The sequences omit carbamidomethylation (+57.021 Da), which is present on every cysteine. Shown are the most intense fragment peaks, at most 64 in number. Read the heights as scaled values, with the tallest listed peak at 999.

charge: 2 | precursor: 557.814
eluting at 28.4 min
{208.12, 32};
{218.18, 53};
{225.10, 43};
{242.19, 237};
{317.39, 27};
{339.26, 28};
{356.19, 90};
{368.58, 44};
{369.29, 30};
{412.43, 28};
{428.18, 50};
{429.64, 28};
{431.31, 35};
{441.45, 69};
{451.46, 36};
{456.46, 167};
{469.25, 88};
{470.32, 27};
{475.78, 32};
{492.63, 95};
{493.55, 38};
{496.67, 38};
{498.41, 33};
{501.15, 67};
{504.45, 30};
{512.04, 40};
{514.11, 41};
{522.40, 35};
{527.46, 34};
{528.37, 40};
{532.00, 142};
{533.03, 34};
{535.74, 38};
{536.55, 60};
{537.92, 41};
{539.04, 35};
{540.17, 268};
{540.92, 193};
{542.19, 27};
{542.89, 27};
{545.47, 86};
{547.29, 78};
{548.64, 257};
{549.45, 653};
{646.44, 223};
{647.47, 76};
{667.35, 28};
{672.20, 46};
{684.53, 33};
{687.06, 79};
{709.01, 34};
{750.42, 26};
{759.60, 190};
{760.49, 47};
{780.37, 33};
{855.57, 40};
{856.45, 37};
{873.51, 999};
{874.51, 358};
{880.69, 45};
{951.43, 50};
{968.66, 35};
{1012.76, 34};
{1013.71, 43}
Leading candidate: LQNLNTNVAK (high)
PTMs: none
Formula: C47H83N15O16
Calculated monoisotopic mass: 1113.6142 Da
Explained intensity: 50%
Bond coverage: 7 of 9
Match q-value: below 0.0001
Order taken from the database: L1-Q2, N5-T6
Peaks accounted for: 218.18 -> y2, 317.39 -> y3, 431.31 -> y4, 646.44 -> y6, 759.60 -> y7, 873.51 -> y8, 242.19 -> b2, 356.19 -> b3, 469.25 -> b4, 684.53 -> b6, 968.66 -> b9, 855.57 -> y8-H2O, 225.10 -> b2-NH3, 339.26 -> b3-NH3, 667.35 -> b6-NH3, 780.37 -> b7-H2O, 951.43 -> b9-NH3, 548.64 -> parent-H2O(2+), 470.32 -> b4 M+1, 647.47 -> y6 M+1, 760.49 -> y7 M+1, 874.51 -> y8 M+1

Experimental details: The biological material was derived from Canis lupus familiaris. Experimental condition: treatment: GST-galectin 8 pull-down; extract: apical biotinylation and two-step affinity purification. The protease here was trypsin. Instrument = LTQ Orbitrap Elite; fragmentation = CID. MS2 resolution: low (0.5 m/z tolerance).